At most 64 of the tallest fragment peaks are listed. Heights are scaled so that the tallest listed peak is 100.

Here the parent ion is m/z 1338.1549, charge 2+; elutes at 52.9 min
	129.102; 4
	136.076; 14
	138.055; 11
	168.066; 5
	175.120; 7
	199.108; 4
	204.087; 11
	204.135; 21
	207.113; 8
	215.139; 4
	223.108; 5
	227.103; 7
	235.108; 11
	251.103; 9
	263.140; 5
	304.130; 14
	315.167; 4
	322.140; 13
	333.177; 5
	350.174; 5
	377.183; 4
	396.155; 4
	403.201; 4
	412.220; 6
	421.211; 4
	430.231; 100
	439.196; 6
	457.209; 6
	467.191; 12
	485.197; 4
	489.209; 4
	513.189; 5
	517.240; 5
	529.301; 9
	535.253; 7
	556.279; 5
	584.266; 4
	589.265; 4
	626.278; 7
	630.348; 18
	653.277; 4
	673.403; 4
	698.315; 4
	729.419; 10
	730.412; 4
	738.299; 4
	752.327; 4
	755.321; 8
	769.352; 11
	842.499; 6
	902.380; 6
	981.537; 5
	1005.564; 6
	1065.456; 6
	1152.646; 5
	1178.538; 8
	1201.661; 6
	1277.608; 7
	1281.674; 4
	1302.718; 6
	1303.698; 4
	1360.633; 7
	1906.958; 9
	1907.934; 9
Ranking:
* AYSYVNAPDDANLEFYLVTVPEGK	0.99
Modifications: none | Chemical formula: C123H179N27O40 | Precursor error: +5.6 ppm | Share of listed intensity explained: 64% | Cleavages seen: 13 of 23
Assigned peaks: y1-H2O 129.102, imm. Y 136.076, int. PE-CO 199.108, y2 204.135, a2 207.113, int. YS-CO 223.108, int. PE 227.103, b2 235.108, int. YS 251.103, int. YV 263.140, b3-H2O 304.130, y3-H2O 315.167, b3 322.140, y3 333.177, int. SYV 350.174, int. YVN 377.183, y4-H2O 412.220, y4 430.231, b4-H2O 467.191, y5 529.301, int. PDDANL 626.278, y6 630.348, b6 698.315, y7 729.419, b7-NH3 752.327, b7 769.352, y8 842.499, y9 1005.564, y11 1281.674, y17 1906.958

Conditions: The digestion used trypsin. Acquired on Q Exactive.